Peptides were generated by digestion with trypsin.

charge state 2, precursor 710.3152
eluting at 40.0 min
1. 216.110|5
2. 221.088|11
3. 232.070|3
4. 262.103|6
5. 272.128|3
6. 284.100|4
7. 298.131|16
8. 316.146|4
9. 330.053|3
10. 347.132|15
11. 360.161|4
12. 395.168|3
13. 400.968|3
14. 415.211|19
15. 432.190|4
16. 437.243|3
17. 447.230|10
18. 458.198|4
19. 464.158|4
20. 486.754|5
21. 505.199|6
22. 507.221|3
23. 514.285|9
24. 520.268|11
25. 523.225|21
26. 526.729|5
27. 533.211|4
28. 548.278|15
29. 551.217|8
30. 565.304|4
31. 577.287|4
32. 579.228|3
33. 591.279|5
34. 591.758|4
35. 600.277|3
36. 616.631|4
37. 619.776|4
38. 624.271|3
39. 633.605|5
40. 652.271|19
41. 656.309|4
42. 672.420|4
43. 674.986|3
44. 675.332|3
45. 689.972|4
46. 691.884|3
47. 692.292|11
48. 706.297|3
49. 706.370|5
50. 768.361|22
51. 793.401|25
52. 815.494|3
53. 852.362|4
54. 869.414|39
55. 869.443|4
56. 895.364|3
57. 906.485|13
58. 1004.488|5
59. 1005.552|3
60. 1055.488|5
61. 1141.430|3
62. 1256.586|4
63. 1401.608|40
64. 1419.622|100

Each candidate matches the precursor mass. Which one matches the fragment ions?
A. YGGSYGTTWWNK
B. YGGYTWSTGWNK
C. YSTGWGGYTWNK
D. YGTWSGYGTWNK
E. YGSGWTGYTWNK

YGSGWTGYTWNK, labeled E. b and y ions matched: 5 for A, 4 for B, 5 for C, 7 for D and 10 for E.

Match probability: 0.99
Identified fragments:
b2: 221.088
b4-H2O: 347.132
y3: 447.230
a5: 523.225
b5-H2O: 533.211
y4: 548.278
b5: 551.217
y10-H2O++: 591.279
y10-NH3++: 591.758
y10++: 600.277
y11-H2O++: 619.776
a6: 624.271
b6: 652.271
y6: 768.361
y7: 869.414
y8: 1055.488
y11: 1256.586
precursor: 1419.622